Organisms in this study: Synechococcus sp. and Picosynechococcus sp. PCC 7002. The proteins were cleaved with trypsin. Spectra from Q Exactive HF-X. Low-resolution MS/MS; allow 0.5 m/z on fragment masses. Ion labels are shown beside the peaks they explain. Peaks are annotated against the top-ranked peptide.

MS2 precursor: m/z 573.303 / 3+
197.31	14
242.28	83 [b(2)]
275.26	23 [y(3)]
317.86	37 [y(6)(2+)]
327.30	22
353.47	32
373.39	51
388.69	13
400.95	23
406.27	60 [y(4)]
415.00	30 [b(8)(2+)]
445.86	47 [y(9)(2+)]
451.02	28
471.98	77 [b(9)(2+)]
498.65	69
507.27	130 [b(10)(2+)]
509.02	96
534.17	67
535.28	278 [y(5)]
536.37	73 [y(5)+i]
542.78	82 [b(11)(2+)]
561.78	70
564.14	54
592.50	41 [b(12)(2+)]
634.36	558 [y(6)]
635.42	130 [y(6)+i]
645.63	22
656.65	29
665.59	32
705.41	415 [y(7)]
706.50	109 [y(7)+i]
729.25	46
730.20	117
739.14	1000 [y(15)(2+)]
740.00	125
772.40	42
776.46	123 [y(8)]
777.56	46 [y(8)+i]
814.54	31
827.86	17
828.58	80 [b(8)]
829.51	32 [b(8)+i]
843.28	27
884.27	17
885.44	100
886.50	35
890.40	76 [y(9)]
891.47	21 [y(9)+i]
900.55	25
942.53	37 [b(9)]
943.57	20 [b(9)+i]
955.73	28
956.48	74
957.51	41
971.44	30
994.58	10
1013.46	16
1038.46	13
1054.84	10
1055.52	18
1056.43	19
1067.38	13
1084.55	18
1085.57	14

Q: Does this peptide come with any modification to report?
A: None.

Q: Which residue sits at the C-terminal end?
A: Lysine [K].

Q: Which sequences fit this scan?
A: IKPGGDLFNAAVEMGAK (0.99)

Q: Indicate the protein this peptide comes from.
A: Aspartate--tRNA(Asp/Asn) ligase (aspS, B1XNY9, Picosynechococcus sp.), residues 343 to 359.

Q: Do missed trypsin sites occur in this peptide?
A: It has none.

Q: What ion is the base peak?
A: The peak at m/z 739.14 is y(15)(2+): the last 15 residues (PGGDLFNAAVEMGAK), charge 2+.